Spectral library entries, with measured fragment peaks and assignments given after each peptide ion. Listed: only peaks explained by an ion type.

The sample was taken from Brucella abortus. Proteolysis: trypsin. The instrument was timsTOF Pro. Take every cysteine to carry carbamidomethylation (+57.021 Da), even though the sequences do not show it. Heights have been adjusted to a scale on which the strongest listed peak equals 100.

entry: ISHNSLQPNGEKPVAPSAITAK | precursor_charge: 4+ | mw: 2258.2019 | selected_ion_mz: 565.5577
344.200 23 = y7(2+), 370.719 14 = y8-H2O(2+), 452.225 31 = b4, 503.322 14 = y5, 511.263 21 = a5, 521.244 20 = b5-H2O, 522.230 13 = b5-NH3, 523.291 16 = int. PVAPSA, 526.260 33 = int. PNGEK, 539.261 46 = b5,
557.286 17 = b16(3+), 590.343 27 = y6, 624.350 14 = a6, 634.328 29 = b6-H2O, 634.858 15 = y13(2+), 652.344 24 = b6, 687.401 19 = y7, 740.411 100 = y15(2+), 758.444 27 = y8, 954.567 33 = y10,
1048.535 14 = b10
//
Probability: 99%